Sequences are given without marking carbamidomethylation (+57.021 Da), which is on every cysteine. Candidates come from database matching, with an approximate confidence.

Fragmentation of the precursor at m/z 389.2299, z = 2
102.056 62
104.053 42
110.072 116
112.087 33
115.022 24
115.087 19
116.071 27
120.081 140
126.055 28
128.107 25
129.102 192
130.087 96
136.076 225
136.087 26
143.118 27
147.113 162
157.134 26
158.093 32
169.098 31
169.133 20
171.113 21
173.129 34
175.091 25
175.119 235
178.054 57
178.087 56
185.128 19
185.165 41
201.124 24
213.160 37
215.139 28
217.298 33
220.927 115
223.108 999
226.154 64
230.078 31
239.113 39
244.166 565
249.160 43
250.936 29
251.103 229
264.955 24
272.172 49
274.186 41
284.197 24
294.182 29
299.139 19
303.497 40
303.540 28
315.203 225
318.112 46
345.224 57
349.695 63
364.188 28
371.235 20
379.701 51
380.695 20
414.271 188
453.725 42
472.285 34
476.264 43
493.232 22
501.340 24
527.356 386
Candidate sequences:
1. SYIVAPK: high
Elemental formula: C37H60N8O10 | Error: +2.6 ppm | Intensity explained: 63% | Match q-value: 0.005 | Source protein: Large ribosomal subunit protein uL2 (rplB, A0ABT6T984) | Protein positions: 102-108 | Precursor neutral mass: 776.445 Da
Peaks accounted for: 223.108 -> a2; 244.166 -> y2; 527.356 -> y5; 251.103 -> b2; 136.076 -> Y immonium; 315.203 -> y3; 129.102 -> y1-18; 414.271 -> y4; 147.113 -> y1; 130.087 -> y1-17; 226.154 -> y2-18; 185.165 -> int(IV-28); 213.160 -> int(IV); 169.098 -> int(AP); 364.188 -> b3; 143.118 -> int(VA-28); 284.197 -> int(IVA); 171.113 -> int(VA)

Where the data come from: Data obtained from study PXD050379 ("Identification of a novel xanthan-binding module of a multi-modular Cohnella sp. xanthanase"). The sample was obtained from Cohnella sp. Proteins were subjected to digestion with trypsin. Measured on Q Exactive HF (HCD).